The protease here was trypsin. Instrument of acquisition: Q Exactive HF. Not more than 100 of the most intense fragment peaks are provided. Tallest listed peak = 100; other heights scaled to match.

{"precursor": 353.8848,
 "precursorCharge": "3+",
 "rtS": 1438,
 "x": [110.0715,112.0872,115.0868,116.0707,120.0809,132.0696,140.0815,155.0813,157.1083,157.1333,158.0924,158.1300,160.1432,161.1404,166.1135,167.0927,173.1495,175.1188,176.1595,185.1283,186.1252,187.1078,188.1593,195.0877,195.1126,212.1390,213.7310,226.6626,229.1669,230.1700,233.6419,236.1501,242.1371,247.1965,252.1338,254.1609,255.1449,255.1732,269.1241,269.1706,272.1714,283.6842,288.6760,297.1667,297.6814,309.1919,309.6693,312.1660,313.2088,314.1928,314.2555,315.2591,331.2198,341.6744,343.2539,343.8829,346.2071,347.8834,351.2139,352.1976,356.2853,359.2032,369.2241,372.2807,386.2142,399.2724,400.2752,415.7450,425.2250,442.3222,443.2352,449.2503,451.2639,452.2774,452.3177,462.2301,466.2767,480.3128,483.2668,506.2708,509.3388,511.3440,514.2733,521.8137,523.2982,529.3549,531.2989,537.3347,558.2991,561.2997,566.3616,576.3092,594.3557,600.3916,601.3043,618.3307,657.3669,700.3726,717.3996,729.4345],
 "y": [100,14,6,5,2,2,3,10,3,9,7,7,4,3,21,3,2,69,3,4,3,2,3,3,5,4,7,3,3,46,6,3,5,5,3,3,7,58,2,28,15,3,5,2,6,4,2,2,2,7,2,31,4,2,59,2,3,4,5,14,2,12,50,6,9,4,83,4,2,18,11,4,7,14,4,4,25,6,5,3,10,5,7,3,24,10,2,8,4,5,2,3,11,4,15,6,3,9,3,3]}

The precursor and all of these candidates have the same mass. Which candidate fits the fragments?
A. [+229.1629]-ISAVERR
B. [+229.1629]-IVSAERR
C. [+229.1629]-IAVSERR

Best fit: B
How many b and y ions does each candidate match? 8 for A, 13 for B and 8 for C.

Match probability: 99%
Peak annotations: 112.0872: Imm-R-NH3, 157.1083: y1-H2O, 158.0924: y1-NH3, 166.1135: y2++, 175.1188: y1, 230.1700: tag ion, 309.6693: y5++, 313.2088: y2-H2O, 314.1928: y2-NH3, 315.2591: a1, 331.2198: y2, 343.2539: b1, 347.8834: precursor-H2O+++, 359.2032: y6++, 442.3222: b2, 443.2352: y3-NH3, 511.3440: b3-H2O, 514.2733: y4-NH3, 529.3549: b3, 531.2989: y4, 600.3916: b4, 601.3043: y5-NH3, 618.3307: y5, 700.3726: y6-NH3, 717.3996: y6, 729.4345: b5